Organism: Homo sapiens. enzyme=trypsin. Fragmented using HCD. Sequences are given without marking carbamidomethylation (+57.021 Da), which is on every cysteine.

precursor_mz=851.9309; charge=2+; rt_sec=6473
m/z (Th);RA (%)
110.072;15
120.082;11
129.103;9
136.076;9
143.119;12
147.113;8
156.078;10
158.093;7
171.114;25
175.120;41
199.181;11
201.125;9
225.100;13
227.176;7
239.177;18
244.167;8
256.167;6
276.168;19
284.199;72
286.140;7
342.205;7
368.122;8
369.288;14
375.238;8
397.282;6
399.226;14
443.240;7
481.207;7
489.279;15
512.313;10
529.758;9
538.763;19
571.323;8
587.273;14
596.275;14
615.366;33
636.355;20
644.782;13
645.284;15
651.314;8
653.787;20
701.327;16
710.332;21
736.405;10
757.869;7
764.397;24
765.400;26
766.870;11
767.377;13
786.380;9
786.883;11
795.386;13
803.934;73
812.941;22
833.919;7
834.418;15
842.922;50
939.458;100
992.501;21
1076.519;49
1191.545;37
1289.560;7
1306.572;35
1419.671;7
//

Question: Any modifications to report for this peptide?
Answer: Yes. To be listed: deamidation on N6.

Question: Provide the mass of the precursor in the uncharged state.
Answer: Computed: 1701.847 Da. Method: (m/z − 1.00728) × 2.

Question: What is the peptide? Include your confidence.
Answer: LGLLDN(+0.98)HSSEFNVTR (0.99)

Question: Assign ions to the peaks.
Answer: 939.458 -> y8; 284.199 -> b3; 842.922 -> parent-H2O++; 1076.519 -> y9; 175.120 -> y1; 1191.545 -> y10; 1306.572 -> y11; 765.400 -> y6; 171.114 -> b2; 764.397 -> b7; 710.332 -> y12++; 653.787 -> y11++; 636.355 -> y5; 538.763 -> y9++; 276.168 -> y2; 701.327 -> y12-H2O++; 110.072 -> immonium H; 489.279 -> y4; 834.418 -> y7-H2O; 645.284 -> y11-H2O++ M+1; 399.226 -> int(GLLD); 596.275 -> y10++; 369.288 -> a4; 587.273 -> y10-H2O++; 644.782 -> y11-H2O++; 767.377 -> y13++ M+1; 795.386 -> y14++; 225.100 -> int(HS); 143.119 -> a2; 199.181 -> int(LL-CO); 786.883 -> y14-H2O++ M+1; 120.082 -> immonium F; 766.870 -> y13++; 512.313 -> b5; 736.405 -> a7; 786.380 -> y14-H2O++; 201.125 -> int(VT); 529.758 -> y9-H2O++; 375.238 -> y3; 368.122 -> int(DN(+0.98)H); 757.869 -> y13-H2O++; 342.205 -> int(LLD); 158.093 -> y1-NH3; 481.207 -> int(LDN(+0.98)H); 227.176 -> int(LL); 397.282 -> b4

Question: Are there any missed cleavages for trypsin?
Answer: Missed cleavages: none.

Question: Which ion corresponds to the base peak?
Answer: The signal at m/z 939.458 is annotated y8: the last 8 residues (SSEFNVTR), charge 1+.